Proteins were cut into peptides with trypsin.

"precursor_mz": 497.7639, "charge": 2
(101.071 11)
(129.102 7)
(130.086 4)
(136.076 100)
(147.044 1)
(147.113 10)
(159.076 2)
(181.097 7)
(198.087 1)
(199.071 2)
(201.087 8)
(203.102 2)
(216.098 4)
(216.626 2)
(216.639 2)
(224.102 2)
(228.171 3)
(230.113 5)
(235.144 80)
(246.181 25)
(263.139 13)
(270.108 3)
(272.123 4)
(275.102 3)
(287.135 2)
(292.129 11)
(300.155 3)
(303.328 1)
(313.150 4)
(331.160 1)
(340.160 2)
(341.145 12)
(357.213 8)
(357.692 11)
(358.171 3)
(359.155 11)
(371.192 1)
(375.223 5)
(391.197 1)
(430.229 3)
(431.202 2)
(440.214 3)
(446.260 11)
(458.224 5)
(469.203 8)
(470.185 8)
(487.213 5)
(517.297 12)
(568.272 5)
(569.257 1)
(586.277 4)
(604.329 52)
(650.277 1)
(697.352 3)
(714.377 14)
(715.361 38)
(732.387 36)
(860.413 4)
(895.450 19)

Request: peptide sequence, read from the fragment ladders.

Precursor at m/z 497.7639 and 2+, hence neutral mass 993.513 Da.

y series from the C-terminal end, starting value H2O + H+ (19.018):
y1 147.113: +128.095 = K
y2 246.181: +99.068 = V
y3 375.223: +129.042 = E
y4 446.260: +71.037 = A
y5 517.297: +71.037 = A
y6 604.329: +87.032 = S
y7 732.387: +128.058 = Q
y8 895.450: +163.063 = Y
Step from the last y ion to MH+: 99.07 = V

b fragments, read from the N-terminus, starting with one proton (1.007):
b2 263.139: +262.132 = possibly V + Y
b3 391.197: +128.058 = Q

Peptide matched to the spectrum: VYQSAAEVK, computed mass 993.513 Da.

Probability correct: 99%
Fragment ions: {"136.076": "imm Y", "235.144": "a2", "604.329": "y6", "715.361": "y7-NH3", "732.387": "y7", "246.181": "y2", "895.450": "y8", "714.377": "y7-H2O", "263.139": "b2", "517.297": "y5", "359.155": "int(SAAE)", "446.260": "y4", "357.692": "y7-H2O²⁺", "101.071": "imm Q", "292.129": "int(YQ)", "147.113": "y1", "357.213": "y3-H2O", "201.087": "int(AE)", "129.102": "y1-H2O", "375.223": "y3", "230.113": "int(SAA)", "130.086": "y1-NH3", "272.123": "int(AAE)", "216.098": "int(QS)", "228.171": "y2-H2O", "358.171": "int(QSAA)", "300.155": "int(AEV)", "287.135": "int(QSA)", "159.076": "int(SA)", "198.087": "int(QS-H2O)", "391.197": "b3", "371.192": "int(AAEV)"}